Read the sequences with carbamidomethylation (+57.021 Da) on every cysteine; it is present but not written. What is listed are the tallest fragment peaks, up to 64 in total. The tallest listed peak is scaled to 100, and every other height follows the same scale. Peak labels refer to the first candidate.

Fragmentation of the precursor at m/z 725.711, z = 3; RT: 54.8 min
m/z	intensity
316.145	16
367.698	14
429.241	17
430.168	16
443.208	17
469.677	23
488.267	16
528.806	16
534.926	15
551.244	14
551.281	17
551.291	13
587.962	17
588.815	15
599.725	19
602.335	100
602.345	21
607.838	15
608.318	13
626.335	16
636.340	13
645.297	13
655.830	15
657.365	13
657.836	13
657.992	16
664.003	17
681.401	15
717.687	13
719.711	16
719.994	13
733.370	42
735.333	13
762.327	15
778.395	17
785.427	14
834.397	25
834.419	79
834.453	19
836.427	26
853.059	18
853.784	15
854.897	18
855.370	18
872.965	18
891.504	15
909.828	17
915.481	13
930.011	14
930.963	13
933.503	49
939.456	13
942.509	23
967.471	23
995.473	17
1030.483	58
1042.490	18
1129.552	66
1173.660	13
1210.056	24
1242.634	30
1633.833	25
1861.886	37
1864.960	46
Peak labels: y6 (602.335), y7 (733.370), y8 (834.419), y18++ (967.471), b9 (1030.483), b10 (1129.552), b11 (1242.634), y9-H2O (915.481), b14-H2O++ (778.395), precursor-H2O+++ (719.711)
Likeliest peptide: IKDGWTDVDVIVTMPAVMGK
Confidence: highly likely
Lower-ranked matches: nothing close
Modifications: none | Molecular formula: C97H159N23O29S2 | Theoretical neutral mass: 2174.1115 Da | Explained intensity: 31% | Backbone bonds with an ion: 7 of 19 | Neutral mass: 2174.111 Da | Residues whose order the peaks leave open: I1-K2, D3-D9, P15-K20

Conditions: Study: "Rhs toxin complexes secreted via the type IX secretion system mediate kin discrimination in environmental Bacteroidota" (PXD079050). Taxonomy: Chryseobacterium nematophagum. Sample details: material: culture supernatant (secreted proteins); time: overnight culture; extract: TCA precipitation. The peptides result from digestion with trypsin. Tandem mass spectra were obtained on timsTOF HT.